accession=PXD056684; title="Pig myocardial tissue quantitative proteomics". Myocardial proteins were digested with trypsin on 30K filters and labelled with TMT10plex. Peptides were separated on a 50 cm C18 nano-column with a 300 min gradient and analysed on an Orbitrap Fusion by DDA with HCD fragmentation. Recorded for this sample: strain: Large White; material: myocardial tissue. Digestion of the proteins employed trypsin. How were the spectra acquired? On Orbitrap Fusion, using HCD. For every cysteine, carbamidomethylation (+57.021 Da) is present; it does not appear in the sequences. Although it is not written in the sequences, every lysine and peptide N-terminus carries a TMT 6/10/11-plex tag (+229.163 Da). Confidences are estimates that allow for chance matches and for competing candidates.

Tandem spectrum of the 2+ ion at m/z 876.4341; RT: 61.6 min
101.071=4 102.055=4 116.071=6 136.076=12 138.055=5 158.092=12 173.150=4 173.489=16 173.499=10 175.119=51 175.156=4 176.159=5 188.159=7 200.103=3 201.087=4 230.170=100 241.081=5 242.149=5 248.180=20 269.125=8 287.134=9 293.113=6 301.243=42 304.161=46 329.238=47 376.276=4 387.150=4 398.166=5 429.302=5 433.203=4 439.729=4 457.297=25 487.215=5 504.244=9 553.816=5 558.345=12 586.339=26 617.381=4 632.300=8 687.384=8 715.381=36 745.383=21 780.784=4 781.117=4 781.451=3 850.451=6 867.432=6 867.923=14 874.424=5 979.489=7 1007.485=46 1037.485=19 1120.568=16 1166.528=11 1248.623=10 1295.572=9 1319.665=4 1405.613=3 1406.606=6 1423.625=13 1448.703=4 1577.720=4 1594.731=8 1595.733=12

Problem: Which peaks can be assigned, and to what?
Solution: 230.170 cleaved tag | 175.119 y1 | 329.238 b1 | 304.161 y2 | 1007.485 b6 | 301.243 a1 | 715.381 b4 | 586.339 b3 | 457.297 b2 | 745.383 y6 | 1037.485 y8 | 1120.568 b7 | 867.923 precursor-NH3++ | 1423.625 y11 | 558.345 a3 | 136.076 Y immonium | 158.092 y1-NH3 | 1166.528 y9 | 1248.623 b8 | 504.244 y4 | 1295.572 y10 | 287.134 y2-NH3 | 687.384 a4 | 632.300 y5 | 979.489 a6 | 1406.606 y11-NH3 | 293.113 int(EY) | 867.432 precursor-H2O++ | 874.424 y7 | 487.215 y4-NH3 | 242.149 int(LQ) | 429.302 a2 | 387.150 int(QEE) | 102.055 E immonium | 1448.703 b10 | 201.087 int(AE) | 101.071 Q immonium | 433.203 y3 | 1319.665 b9 | 200.103 int(QA) | 1405.613 y11-H2O

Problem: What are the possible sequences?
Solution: VQEEYELQAEER [secure, 99%]